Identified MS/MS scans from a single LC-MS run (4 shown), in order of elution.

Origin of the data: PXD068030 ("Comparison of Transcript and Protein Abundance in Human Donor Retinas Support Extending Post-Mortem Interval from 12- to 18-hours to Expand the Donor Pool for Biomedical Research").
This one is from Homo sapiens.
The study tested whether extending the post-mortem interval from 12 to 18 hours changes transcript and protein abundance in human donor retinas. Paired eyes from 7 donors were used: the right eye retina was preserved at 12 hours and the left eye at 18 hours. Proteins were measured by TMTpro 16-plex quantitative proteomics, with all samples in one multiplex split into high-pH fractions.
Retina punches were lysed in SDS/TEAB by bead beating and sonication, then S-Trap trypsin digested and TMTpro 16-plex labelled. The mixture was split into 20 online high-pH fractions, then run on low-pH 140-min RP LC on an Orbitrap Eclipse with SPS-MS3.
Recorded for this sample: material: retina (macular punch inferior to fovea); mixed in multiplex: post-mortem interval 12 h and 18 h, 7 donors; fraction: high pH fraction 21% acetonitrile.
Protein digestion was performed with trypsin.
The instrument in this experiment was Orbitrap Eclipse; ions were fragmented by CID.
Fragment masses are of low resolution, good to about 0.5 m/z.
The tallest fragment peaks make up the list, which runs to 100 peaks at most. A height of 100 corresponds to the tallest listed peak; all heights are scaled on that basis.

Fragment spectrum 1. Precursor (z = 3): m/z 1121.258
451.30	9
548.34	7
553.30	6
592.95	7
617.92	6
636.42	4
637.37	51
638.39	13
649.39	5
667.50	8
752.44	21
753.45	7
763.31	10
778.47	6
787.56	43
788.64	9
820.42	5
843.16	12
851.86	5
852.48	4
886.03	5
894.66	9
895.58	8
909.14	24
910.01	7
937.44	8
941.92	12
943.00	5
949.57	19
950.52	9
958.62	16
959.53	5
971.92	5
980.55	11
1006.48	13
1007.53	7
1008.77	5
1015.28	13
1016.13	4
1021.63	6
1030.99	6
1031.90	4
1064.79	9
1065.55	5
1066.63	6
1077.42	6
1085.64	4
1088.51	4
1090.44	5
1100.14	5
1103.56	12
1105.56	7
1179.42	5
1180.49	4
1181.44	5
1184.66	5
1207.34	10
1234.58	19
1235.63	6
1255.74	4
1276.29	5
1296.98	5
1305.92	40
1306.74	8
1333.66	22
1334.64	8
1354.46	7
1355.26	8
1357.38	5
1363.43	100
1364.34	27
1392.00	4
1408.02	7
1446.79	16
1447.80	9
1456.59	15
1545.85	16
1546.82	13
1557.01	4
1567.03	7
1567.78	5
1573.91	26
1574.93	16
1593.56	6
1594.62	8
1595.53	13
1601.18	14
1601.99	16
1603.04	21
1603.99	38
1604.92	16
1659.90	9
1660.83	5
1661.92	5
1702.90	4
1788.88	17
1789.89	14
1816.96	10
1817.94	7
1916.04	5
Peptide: (tmtpro)-NETGGGEGVEVLVNEPYEK(tmtpro)DGEK(tmtpro)
Assignment confidence: firm, 99%
Other candidates: none in contention
Cleavages seen: 17 of 22; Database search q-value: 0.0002; Protein match: Phosphatidylinositol transfer protein alpha isoform (PITPNA, Q00169); Location: 32-54; Measured neutral mass: 3360.752 Da; Residues the ladder does not order: N1-E2, P16-E18, G21-E22
Peak labels: {"y1": 451.30, "b2": 548.34, "y5^2": 592.95, "y3": 637.37, "y3 iso1": 638.39, "b3": 649.39, "b11^2": 667.50, "y4": 752.44, "y4 iso1": 753.45, "b5": 763.31, "y8^2": 787.56, "b6": 820.42, "y10^2": 909.14, "b7 or y11-18^2": 949.57, "y11^2": 958.62, "b8": 1006.48, "b8 iso1": 1007.53, "y12^2": 1015.28, "y13^2": 1064.79, "b9-17": 1088.51, "b9": 1105.56, "y5": 1184.66, "y16^2": 1207.34, "b10": 1234.58, "b10 iso1": 1235.63, "b19^2": 1305.92, "b11": 1333.66, "b11 iso1": 1334.64, "y20^2": 1357.38, "b20^2": 1363.43, "b12": 1446.79, "b12 iso1": 1447.80, "b22^2": 1456.59, "b13": 1545.85, "b13 iso1": 1546.82, "y8": 1573.91, "y8 iso1": 1574.93, "b14": 1659.90, "b14 iso1": 1660.83, "y9": 1702.90, "b15": 1788.88, "b15 iso1": 1789.89, "y10": 1816.96, "y10 iso1": 1817.94, "y11": 1916.04}

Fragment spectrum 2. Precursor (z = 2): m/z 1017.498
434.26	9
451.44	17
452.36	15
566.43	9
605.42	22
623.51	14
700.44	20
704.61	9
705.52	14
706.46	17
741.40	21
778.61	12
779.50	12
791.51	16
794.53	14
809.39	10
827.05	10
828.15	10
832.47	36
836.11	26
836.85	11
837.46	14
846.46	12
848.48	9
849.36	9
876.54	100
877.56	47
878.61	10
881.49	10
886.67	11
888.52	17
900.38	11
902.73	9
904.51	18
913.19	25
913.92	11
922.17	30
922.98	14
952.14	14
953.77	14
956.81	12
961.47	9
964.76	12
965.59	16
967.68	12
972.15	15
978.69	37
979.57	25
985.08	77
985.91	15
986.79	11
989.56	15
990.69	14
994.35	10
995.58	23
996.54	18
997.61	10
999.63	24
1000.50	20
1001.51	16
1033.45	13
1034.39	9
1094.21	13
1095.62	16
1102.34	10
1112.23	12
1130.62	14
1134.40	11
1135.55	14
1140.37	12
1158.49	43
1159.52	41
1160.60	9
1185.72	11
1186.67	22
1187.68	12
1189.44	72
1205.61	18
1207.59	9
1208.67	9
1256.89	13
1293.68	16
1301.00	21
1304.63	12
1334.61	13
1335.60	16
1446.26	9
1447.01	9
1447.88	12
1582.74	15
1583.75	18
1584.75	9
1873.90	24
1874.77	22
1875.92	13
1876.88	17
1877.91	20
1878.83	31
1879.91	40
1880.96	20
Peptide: (tmtpro)-FC(cam)EYETAEQGLLNR
Assignment confidence: good, 90%
Other candidates: none in contention
Cleavages seen: 7 of 13; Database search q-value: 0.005; Measured neutral mass: 2032.981 Da; Residues the ladder does not order: C2-E3, Q9-R14
Peak labels: {"y6": 700.44, "b3": 741.40, "a4": 876.54, "y8": 900.38, "b4": 904.51, "b5": 1033.45, "b5 iso1": 1034.39, "y10": 1130.62, "b6": 1134.40, "b7": 1205.61, "y11": 1293.68, "b8": 1334.61, "y13": 1582.74, "y13 iso1": 1583.75}

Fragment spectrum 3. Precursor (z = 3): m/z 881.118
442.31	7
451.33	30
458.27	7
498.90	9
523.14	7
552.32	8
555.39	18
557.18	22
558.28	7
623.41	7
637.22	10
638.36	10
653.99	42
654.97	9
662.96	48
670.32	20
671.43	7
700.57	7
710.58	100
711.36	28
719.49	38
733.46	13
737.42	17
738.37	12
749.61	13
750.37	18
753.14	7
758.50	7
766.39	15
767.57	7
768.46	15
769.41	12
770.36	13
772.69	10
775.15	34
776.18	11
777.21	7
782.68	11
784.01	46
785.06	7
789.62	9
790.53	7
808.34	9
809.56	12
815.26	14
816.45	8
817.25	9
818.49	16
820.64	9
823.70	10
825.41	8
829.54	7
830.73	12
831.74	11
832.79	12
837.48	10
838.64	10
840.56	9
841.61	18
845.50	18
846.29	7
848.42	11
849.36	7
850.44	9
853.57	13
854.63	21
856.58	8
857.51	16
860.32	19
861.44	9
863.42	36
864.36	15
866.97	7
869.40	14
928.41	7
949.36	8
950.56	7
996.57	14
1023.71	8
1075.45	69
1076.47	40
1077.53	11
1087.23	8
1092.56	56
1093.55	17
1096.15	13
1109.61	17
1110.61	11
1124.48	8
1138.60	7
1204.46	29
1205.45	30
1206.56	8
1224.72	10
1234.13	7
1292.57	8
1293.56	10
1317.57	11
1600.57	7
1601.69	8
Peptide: (tmtpro)-SNTYILINTLEPVEEDAEMR
Assignment confidence: good, 90%
Other candidates: none in contention
Cleavages seen: 9 of 19; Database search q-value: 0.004; Protein match: Non-structural maintenance of chromosomes element 3 homolog (NSMCE3, Q96MG7); Location: 149-168; Measured neutral mass: 2640.332 Da; Residues the ladder does not order: S1-Y4, N8-T9, V13-E14, E15-M19
Peak labels: {"b9^2": 662.96, "b10^2": 719.49, "y6": 750.37, "b4": 770.36, "b11-18^2": 775.15, "b11^2": 784.01, "y14^2 or b12-18^2": 823.70, "b12^2": 832.79, "b6": 996.57, "y9": 1075.45, "y9 iso1": 1076.47, "b7-17": 1092.56, "b7-17 iso1": 1093.55, "b7": 1109.61, "b7 iso1": 1110.61, "y10": 1204.46, "b19^2": 1234.13, "y11": 1317.57}

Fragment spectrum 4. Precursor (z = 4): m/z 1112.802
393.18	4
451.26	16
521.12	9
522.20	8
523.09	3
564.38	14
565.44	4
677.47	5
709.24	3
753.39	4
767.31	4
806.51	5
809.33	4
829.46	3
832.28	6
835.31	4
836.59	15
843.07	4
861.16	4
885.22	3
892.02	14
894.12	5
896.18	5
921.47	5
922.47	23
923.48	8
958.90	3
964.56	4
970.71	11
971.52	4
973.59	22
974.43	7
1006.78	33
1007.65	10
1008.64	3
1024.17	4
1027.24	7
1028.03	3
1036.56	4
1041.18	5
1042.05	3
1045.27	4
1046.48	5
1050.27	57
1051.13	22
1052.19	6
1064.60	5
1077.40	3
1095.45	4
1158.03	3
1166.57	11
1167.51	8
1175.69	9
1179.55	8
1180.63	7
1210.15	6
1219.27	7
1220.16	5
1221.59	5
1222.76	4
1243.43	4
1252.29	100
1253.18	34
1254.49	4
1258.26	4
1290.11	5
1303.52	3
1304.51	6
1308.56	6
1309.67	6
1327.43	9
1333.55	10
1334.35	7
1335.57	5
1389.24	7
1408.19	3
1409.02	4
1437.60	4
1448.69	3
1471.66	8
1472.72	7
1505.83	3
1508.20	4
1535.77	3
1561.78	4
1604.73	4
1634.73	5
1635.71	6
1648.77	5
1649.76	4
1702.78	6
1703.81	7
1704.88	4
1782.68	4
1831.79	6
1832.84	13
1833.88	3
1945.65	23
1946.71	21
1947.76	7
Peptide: (tmtpro)-TFQQIQEEEDDDYPGSYSPQDPSAGPLLTEELIK(tmtpro)
Assignment confidence: firm, 99%
Other candidates: none in contention
Cleavages seen: 15 of 33; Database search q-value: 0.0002; Protein match: Regulation of nuclear pre-mRNA domain-containing protein 1B (RPRD1B, Q9NQG5); Location: 149-182; Measured neutral mass: 4447.179 Da; Residues the ladder does not order: T1-Q4, Q6-E7, E9-D10, P14-Y17, P19-D21, P22-L28, T29-E30
Peak labels: {"y1": 451.26, "y2": 564.38, "y2 iso1": 565.44, "y3": 677.47, "y4": 806.51, "b4": 809.33, "y13^2": 836.59, "b12^2": 892.02, "b5": 922.47, "b5 iso1": 923.48, "b13^2": 973.59, "y16^2": 1006.78, "y6": 1036.56, "y17^2": 1050.27, "b7": 1179.55, "b7 iso1": 1180.63, "y21^2": 1252.29, "b8": 1308.56, "y22^2": 1333.55, "b21^2": 1389.24, "y24^2": 1448.69, "b12": 1782.68}